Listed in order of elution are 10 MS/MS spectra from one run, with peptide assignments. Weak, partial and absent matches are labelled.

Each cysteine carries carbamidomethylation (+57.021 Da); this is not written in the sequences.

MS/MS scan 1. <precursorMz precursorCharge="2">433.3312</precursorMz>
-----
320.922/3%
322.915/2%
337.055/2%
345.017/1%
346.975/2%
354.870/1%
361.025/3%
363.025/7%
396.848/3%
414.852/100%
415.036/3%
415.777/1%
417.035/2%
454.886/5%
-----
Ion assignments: no ion series assigned
Likeliest peptide: unidentified
Observed mass: 864.648 Da

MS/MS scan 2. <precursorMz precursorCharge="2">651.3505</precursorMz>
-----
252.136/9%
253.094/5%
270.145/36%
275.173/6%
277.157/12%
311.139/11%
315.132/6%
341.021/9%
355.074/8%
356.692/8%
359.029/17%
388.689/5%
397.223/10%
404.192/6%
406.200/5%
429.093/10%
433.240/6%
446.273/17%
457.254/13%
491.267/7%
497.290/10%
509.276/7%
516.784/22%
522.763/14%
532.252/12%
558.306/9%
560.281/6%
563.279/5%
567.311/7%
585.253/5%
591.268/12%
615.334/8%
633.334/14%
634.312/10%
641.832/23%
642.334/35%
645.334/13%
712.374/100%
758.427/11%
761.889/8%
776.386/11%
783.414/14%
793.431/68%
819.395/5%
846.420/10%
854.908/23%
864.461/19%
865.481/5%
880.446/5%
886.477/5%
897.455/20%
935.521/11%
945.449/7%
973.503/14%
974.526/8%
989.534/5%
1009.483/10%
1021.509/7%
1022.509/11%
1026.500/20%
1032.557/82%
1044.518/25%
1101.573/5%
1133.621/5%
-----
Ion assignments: no ion series assigned
Likeliest peptide: no reliable match
Observed mass: 1300.686 Da
Some peaks fit a peptide that may have been co-isolated: YLENAPSAPANR/2 at m/z 651.82, with b2 277.157, b3 406.200, y4 457.254, y7 712.374, y8 783.414, y9 897.455, y10 1026.500

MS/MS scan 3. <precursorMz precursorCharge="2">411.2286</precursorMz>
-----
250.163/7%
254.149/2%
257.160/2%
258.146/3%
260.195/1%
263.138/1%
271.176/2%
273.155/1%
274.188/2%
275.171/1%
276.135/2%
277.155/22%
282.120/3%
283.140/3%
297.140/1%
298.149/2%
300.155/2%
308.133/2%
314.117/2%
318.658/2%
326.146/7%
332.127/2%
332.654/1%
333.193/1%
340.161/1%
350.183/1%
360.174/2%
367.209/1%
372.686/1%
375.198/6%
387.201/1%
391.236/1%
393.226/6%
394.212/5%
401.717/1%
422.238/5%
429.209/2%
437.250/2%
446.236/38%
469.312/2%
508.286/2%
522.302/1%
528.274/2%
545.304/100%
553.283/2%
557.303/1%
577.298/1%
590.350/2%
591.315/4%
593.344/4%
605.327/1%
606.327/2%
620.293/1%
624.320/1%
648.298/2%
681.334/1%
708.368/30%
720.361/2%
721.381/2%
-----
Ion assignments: [(375.198, "y3"), (446.236, "y4"), (545.304, "y5"), (273.155, "y5 2+"), (708.368, "y6"), (277.155, "b2"), (429.209, "y4-NH3"), (528.274, "y5-NH3"), (263.138, "internal-YV"), (300.155, "internal-VAE")]
Likeliest peptide: LYVAEAR [0.75]; other [0.25]
Observed mass: 820.443 Da
Further peaks fit a co-eluting peptide: KHETNAMFQK/3 at m/z 411.87, with y2 275.171, y3 422.238, y4 553.283, y5 624.320, b6 681.334

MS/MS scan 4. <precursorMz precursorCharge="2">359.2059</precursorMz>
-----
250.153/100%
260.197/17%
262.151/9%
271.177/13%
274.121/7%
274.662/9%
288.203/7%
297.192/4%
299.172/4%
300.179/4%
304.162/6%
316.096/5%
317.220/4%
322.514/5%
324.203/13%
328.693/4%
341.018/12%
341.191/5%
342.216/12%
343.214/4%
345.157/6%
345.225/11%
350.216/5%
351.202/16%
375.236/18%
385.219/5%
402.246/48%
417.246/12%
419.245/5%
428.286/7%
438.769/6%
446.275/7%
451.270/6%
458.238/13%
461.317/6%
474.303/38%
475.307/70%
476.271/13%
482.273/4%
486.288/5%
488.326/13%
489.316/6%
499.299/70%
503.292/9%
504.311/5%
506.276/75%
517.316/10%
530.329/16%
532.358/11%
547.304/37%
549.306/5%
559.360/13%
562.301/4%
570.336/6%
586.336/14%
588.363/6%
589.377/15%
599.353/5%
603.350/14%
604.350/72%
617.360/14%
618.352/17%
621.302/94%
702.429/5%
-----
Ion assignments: [(288.203, "y2"), (345.225, "y3"), (402.246, "y4"), (499.299, "y5"), (250.153, "y5 2+"), (570.336, "y6"), (271.177, "y2-NH3"), (385.219, "y4-NH3"), (482.273, "y5-NH3")]
Likeliest peptide: FAPGGIR [0.90]
Chemical formula: C33H52N10O8 | Observed mass: 716.397 Da

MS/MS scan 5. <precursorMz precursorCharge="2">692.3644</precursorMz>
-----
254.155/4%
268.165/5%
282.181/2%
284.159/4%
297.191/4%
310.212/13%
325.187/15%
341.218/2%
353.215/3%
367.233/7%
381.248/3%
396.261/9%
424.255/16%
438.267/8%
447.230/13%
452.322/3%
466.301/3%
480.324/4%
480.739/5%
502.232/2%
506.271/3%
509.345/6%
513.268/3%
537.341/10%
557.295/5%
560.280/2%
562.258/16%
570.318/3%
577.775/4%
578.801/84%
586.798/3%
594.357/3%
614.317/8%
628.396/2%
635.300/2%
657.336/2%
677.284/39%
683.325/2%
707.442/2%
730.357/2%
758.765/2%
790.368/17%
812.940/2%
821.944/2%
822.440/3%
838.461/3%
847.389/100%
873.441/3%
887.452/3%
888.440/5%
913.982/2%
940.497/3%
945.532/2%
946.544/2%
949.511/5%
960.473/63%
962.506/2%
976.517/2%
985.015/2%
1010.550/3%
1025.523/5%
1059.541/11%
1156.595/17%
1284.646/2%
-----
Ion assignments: no ion series assigned
Likeliest peptide: unidentified
Observed mass: 1382.714 Da

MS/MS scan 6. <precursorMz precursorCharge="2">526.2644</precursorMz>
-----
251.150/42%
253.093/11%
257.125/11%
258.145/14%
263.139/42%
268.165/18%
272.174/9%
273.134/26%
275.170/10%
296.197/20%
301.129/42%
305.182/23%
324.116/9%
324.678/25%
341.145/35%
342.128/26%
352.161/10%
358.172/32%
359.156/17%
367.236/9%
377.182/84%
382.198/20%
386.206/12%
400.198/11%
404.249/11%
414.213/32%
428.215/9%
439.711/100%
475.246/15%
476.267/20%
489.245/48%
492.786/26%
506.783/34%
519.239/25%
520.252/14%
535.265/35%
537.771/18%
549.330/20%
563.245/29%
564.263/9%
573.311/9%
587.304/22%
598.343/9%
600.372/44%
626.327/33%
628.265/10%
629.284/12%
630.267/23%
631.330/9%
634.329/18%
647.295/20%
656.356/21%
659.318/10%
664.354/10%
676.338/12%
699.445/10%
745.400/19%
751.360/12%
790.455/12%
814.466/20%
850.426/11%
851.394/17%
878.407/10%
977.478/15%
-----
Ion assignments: no ion series assigned
Likeliest peptide: unassigned
Observed mass: 1050.514 Da
Some peaks fit a peptide that may have been co-isolated: HLFEVHDVPVVASK/3 at m/z 526.29, with b2 251.150, y3 305.182, y4 404.249, y6 600.372, b5 626.327, y7 699.445, y8 814.466, b8 977.478

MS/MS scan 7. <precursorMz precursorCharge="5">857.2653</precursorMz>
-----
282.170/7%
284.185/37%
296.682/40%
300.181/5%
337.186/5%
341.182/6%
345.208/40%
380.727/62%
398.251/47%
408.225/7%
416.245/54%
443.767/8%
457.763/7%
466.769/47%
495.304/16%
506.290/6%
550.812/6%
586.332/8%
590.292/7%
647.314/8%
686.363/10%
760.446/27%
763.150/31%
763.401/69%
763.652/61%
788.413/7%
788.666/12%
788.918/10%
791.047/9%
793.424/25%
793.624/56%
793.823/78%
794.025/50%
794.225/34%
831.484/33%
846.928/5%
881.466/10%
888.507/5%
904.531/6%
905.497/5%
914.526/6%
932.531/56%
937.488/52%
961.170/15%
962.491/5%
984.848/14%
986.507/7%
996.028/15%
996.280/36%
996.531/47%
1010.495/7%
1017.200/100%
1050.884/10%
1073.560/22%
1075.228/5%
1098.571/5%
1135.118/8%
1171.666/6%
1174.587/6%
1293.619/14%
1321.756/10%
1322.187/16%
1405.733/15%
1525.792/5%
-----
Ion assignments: no ion series assigned
Likeliest peptide: no peptide assigned
Observed mass: 4281.290 Da

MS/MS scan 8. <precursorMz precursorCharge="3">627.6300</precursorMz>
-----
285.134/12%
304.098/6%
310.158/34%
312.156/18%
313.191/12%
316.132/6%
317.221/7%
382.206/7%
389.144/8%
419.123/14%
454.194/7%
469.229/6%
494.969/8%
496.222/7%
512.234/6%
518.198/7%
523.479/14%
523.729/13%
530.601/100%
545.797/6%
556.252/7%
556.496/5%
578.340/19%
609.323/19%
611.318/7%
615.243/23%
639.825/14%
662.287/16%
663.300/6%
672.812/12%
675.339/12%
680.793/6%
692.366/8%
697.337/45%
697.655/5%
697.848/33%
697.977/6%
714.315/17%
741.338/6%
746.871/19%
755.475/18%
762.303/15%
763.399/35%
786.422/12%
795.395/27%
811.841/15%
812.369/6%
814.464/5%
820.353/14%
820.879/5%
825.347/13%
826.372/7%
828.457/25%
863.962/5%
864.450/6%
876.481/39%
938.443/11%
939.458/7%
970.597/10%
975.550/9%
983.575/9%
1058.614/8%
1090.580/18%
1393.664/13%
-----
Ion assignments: no ion series assigned
Likeliest peptide: not identified
Observed mass: 1879.868 Da

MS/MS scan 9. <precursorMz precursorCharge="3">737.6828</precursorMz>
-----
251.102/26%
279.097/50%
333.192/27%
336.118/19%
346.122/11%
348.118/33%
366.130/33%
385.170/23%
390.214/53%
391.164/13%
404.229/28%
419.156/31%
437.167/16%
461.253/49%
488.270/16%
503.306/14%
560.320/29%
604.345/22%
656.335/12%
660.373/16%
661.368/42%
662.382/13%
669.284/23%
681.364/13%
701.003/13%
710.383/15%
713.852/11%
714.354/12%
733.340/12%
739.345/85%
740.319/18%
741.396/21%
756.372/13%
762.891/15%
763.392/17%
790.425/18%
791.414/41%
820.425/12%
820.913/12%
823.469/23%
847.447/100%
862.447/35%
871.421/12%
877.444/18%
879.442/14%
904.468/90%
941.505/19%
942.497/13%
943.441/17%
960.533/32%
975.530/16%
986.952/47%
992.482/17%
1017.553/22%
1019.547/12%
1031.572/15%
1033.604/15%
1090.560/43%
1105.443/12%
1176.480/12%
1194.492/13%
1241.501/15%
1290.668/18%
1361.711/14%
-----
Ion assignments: no ion series assigned
Likeliest peptide: no peptide assigned
Observed mass: 2210.027 Da

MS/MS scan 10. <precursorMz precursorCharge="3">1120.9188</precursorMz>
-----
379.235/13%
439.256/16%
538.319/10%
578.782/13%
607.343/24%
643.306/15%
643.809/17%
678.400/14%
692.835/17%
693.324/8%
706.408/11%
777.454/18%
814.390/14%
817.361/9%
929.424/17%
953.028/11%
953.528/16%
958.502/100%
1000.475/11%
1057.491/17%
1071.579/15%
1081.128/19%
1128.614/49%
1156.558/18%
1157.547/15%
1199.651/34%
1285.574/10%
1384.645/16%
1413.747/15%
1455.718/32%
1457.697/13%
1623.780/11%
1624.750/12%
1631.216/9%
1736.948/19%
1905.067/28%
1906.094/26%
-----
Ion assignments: no ion series assigned
Likeliest peptide: no reliable match
Observed mass: 3359.735 Da

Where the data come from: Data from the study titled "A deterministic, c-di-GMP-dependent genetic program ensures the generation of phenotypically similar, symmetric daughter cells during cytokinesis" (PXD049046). Species sampled: Myxococcus xanthus. Protease: trypsin. Instrument: Orbitrap Exploris 480 (fragmentation by HCD).